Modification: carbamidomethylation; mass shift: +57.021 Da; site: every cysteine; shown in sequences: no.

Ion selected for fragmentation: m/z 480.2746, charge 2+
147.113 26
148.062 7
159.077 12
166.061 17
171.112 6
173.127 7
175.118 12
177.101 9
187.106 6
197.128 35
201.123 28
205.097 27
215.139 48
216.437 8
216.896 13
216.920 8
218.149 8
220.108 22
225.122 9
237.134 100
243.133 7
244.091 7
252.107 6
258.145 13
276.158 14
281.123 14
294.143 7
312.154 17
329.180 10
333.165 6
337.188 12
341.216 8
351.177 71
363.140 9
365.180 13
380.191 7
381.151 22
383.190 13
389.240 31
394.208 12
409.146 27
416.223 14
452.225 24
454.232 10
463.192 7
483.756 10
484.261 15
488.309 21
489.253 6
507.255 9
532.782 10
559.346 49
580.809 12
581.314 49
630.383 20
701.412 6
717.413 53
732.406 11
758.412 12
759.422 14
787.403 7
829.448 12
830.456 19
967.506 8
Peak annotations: 147.11 -> y1, 215.14 -> a2, 225.12 -> b2-H2O, 243.13 -> b2, 258.15 -> y2-H2O, 276.16 -> y2, 312.15 -> b3-H2O, 329.18 -> internal SAAV, 383.19 -> b4-H2O, 389.24 -> y3, 454.23 -> b5-H2O, 488.31 -> y4, 559.35 -> y5, 630.38 -> y6, 717.41 -> y7
Putative peptide: ELSAAVLEK
Certainty: 0.99
Mods: none
Molecular formula: C42H74N10O15
Mass error: +1.2 ppm
Intensity explained: 30%
Bonds covered: 7 of 8
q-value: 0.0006
Source protein: Surfeit locus protein 6 (SURF6, Q0VCY3)
Protein's organism: Bos taurus
Measured neutral mass: 958.535 Da

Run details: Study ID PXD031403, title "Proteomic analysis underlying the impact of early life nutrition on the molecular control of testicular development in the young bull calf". The sample originates from Bos taurus. Experimental condition: material: testes parenchyma. The sample was digested using trypsin. Spectra were recorded on Q Exactive using HCD fragmentation.